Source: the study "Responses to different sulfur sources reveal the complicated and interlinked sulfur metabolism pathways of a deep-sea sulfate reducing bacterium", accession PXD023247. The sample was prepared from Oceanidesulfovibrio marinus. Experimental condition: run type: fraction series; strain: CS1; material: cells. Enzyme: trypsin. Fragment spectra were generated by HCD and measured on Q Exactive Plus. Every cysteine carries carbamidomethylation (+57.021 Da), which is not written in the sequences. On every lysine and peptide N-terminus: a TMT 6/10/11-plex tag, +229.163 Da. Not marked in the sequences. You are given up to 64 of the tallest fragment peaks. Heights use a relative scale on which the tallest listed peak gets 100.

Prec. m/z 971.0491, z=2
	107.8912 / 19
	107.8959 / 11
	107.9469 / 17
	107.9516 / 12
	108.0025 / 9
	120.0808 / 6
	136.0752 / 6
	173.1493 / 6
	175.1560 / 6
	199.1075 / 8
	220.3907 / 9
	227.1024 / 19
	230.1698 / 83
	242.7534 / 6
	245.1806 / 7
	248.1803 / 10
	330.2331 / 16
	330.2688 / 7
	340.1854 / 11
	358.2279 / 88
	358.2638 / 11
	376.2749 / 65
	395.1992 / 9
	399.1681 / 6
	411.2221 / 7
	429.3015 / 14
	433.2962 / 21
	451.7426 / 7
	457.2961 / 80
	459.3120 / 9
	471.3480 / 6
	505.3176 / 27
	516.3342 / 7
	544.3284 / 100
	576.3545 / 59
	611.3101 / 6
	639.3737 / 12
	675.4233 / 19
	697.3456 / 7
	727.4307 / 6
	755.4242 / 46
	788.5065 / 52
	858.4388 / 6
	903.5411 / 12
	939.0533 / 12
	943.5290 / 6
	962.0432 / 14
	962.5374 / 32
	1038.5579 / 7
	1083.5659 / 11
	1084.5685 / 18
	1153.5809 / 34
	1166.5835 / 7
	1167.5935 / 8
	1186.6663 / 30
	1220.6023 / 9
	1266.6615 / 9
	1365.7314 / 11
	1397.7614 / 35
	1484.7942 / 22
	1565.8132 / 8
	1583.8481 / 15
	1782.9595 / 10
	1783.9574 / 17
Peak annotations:
376.2749,y_1
505.3176,y_2
576.3545,y_3
675.4233,y_4
788.5065,y_5
903.5411,y_6
1186.6663,y_8
1397.7614,y_10
1484.7942,y_11
1583.8481,y_12
358.2279,b_1
457.2961,b_2
544.3284,b_3
755.4242,b_5
1038.5579,b_7
1153.5809,b_8
1266.6615,b_9
1365.7314,b_10
1565.8132,b_12
358.2638,y_1-H2O
330.2331,a_1
429.3015,a_2
516.3342,a_3
727.4307,a_5
962.0432,precursor-H2O(2+)
962.5374,precursor-NH3(2+)
399.1681,PWD internal
230.1698,whole tag
Matches:
1. QVSPNPWDLVAEK (99%)
Modifications: only the fixed ones; Chemical formula: C83[13C]8H143N19[15N]2O25; Theoretical neutral mass: 1940.0773 Da; Mass error: +3.3 ppm; Intensity explained: 72%; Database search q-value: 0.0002; Source protein: Small ribosomal subunit protein bS1 (DQK91_03295, A0A6P1ZKT8)